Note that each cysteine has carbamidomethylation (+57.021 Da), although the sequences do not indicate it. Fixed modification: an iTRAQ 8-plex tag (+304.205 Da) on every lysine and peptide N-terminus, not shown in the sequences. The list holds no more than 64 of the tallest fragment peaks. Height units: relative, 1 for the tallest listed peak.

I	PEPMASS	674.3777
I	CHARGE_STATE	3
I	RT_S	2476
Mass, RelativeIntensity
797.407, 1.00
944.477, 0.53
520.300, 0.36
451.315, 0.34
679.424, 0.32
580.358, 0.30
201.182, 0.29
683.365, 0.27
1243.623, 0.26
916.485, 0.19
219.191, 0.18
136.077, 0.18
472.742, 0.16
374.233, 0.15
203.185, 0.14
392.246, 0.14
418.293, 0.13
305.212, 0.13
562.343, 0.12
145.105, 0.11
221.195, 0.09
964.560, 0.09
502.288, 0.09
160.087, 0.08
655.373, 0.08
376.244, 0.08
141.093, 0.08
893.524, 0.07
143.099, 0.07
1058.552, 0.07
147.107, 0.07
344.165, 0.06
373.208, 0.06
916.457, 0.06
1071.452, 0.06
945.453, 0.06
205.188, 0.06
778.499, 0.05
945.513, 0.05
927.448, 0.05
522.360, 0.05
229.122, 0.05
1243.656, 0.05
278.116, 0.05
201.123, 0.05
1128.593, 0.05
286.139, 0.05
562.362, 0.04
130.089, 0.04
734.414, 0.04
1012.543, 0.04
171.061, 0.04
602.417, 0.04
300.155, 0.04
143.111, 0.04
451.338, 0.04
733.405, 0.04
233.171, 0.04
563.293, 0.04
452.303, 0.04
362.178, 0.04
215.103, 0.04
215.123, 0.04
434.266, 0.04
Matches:
1) SQYNFIADVVEK (prob. 99%)
Calculated monoisotopic mass: 2020.1091 Da | Error: +1.1 ppm | Share of listed intensity explained: 62% | Bonds covered: 11 of 11 | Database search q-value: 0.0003 | Species: Mus musculus | Neutral mass: 2020.111 Da | Order not fixed by the main ion series: none
Matched peaks: b4 797.41, b5 944.48, b2 520.30, y1 451.32, y3 679.42, y2 580.36, b3 683.37, b8 1243.62, a5 916.49, immonium Y 136.08, b1 392.25, cleaved tag 305.21, y2-H2O 562.34, y6 964.56, b2-H2O 502.29, a3 655.37, y5 893.52, y4 778.50, b5-NH3 927.45, b7 1128.59, internal-ADV 286.14, internal-IAD 300.16, internal-DV 215.10

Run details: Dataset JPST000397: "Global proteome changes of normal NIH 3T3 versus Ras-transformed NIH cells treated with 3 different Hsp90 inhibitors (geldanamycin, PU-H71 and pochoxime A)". Organism of origin: Mus musculus. Conditions of this sample: material: cultured fibroblast cells; time: 24 h treatment; medium: DMEM with 10% fetal bovine serum; mixed in run: normal NIH-3T3 and Ras-transformed NIH-3T3 cells treated with vehicle (DMSO), geldanamycin, PU-H71 or pochoxime A. The sample was digested using trypsin. The data come from TripleTOF 5600.